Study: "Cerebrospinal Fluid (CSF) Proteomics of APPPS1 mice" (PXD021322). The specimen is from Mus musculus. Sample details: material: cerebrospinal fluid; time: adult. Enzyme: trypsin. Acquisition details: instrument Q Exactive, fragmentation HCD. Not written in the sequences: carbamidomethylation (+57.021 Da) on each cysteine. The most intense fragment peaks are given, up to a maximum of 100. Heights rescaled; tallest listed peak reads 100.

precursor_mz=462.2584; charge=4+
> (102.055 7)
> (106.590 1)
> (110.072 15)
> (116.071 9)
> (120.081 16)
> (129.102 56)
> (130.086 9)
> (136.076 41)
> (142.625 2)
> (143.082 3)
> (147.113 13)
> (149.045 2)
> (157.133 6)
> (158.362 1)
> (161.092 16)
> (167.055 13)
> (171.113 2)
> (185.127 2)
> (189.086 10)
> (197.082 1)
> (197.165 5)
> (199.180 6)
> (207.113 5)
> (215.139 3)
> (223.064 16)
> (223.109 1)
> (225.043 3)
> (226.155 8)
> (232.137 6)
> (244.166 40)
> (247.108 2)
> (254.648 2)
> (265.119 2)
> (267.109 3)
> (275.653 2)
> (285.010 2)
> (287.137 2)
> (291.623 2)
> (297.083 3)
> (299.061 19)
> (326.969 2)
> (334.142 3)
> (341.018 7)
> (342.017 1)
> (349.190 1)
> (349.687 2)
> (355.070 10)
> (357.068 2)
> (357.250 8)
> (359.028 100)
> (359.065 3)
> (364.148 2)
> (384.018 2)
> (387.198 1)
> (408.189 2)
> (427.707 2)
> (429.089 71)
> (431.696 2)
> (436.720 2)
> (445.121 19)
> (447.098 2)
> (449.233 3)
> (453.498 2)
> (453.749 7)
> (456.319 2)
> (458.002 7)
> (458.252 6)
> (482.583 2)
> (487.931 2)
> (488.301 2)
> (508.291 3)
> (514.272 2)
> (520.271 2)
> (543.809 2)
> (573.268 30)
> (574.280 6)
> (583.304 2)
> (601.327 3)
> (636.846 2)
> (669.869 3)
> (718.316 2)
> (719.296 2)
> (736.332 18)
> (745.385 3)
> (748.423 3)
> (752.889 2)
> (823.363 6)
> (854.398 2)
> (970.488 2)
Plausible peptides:
1. KIEHSFEVKEYVLPK, 0.99
Mods: none
Chemical formula: C87H136N20O24
Theoretical neutral mass: 1845.0036 Da
Mass error: +0.5 ppm
Intensity explained: 35%
Bond coverage: 8 of 14
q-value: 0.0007
Annotated peaks: 102.055 (E immonium); 110.072 (H immonium); 120.081 (F immonium); 129.102 (y1-18); 130.086 (y1-17); 136.076 (Y immonium); 147.113 (y1); 226.155 (y2-18); 244.166 (y2); 254.648 (b4(2+)); 357.250 (y3); 364.148 (internal SFE); 427.707 (b7-17(2+)); 456.319 (y4); 458.002 (p-17(4+)); 458.252 (p-17(4+)+i); 488.301 (y8(2+)); 508.291 (b4); 543.809 (y9-18(2+)); 669.869 (y11(2+)); 745.385 (b12(2+)); 748.423 (y6); 854.398 (b7-17); 970.488 (b8)